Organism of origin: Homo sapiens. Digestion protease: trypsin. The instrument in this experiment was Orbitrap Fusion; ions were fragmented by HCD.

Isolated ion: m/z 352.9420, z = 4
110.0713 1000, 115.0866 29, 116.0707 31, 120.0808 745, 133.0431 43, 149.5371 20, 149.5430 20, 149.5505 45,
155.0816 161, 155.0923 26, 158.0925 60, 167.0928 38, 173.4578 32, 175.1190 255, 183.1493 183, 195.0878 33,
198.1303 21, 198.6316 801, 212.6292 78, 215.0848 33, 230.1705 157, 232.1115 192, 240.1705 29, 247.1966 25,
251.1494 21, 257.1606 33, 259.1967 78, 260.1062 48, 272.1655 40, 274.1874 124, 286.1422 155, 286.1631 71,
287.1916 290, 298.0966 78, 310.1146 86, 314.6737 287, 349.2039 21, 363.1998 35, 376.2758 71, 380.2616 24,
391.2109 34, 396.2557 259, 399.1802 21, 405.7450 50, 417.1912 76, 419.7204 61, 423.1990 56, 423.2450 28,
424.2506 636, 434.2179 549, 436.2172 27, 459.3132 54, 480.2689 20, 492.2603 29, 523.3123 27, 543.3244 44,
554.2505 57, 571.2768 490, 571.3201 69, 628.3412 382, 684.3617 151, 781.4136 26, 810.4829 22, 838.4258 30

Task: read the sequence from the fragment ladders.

A neutral mass of 1407.739 Da follows from the precursor at m/z 352.9420 with charge 4+.

Beginning at water plus a proton (19.018), read the y ions from the C-terminus:
y1 175.1190: +156.1012 = R
y2 274.1874: +99.0684 = V
y3 434.2179: +160.0305 = C(+57.02)
y4 571.2768: +137.0589 = H
y5 684.3617: +113.0849 = L/I
y6 781.4136: +97.0519 = P
Delta mass, final y ion to intact peptide (MH+): 627.33 = an open gap

b-ion ladder, read starting at the N-terminus, from a single proton (1.007):
b1 287.1916: +286.1843 = G with the terminal +229.16
b2 424.2506: +137.0590 = H
b3 571.3201: +147.0695 = F
b4 628.3412: +57.0211 = G

The peptide in the match is [TMT6plex]-GHFGPIHC[Carbamidomethyl]VR, at 1407.740 Da by calculation. Caveat: nothing in these steps tells L from I.

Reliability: 0.99
Annotation:
- immonium H, 110.0713
- immonium F, 120.0808
- immonium C(cam), 133.0431
- internal-GP, 155.0816
- y(1)-NH3, 158.0925
- y(1), 175.1190
- b(2)++, 212.6292
- cleaved tag, 230.1705
- internal-C[Carbamidomethyl]V-CO, 232.1115
- internal-IH, 251.1494
- y(2)-NH3, 257.1606
- a(1), 259.1967
- internal-C[Carbamidomethyl]V, 260.1062
- y(2), 274.1874
- y(4)++, 286.1422
- b(3)++, 286.1631
- b(1), 287.1916
- internal-HC[Carbamidomethyl], 298.0966
- b(4)++, 314.6737
- b(5)++, 363.1998
- y(6)++, 391.2109
- a(2), 396.2557
- y(3)-NH3, 417.1912
- y(7)++, 419.7204
- b(2), 424.2506
- y(3), 434.2179
- a(3), 543.3244
- y(4)-NH3, 554.2505
- y(4), 571.2768
- b(3), 571.3201
- b(4), 628.3412
- y(5), 684.3617
- y(6), 781.4136